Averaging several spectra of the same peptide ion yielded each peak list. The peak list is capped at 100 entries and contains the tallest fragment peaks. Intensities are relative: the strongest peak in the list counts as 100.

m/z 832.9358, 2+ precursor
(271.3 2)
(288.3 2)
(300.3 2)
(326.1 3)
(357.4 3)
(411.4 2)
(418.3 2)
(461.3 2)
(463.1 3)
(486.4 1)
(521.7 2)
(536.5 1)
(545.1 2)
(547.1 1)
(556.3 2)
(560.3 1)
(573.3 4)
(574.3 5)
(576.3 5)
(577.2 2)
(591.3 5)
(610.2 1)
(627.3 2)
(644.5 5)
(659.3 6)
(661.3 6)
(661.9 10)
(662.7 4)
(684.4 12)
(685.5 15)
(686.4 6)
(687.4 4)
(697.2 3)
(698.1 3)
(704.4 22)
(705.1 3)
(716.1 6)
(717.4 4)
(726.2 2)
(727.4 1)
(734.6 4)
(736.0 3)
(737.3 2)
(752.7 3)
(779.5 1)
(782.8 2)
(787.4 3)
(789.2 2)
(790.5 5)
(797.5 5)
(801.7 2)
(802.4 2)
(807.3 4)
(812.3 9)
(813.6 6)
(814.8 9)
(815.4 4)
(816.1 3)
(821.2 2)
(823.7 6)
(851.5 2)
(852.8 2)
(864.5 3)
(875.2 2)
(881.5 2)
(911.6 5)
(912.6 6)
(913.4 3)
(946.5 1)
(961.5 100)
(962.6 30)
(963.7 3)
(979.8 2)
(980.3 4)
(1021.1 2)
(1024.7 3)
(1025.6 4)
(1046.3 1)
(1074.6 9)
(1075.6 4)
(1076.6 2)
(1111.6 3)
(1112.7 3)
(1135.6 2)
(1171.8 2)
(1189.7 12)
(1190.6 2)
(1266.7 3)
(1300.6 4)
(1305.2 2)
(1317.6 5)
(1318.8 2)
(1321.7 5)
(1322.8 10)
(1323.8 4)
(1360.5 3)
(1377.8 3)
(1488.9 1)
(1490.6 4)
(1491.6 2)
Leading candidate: AYIQDLPGYNEILR
Estimated confidence: 0.99
Formula: C76H117N19O23 | Theoretical neutral mass: 1663.8570 Da | Organism: Schizosaccharomyces pombe
Ion assignments:
b5-H2O: 573.3
b5-NH3: 574.3
b5: 591.3
y5: 644.5
b6: 704.4
y6-NH3: 790.5
y13(2+): 797.5
y7: 864.5
y8: 961.5
y8 isotope: 962.6
y9: 1074.6
y9 isotope: 1075.6
b10: 1135.6
y10: 1189.7
y10 isotope: 1190.6
y11-NH3: 1300.6
y11: 1317.6
b12: 1377.8

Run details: The sample was prepared from Schizosaccharomyces pombe. Fragmented using CID. Fragment tolerance: 0.5 m/z.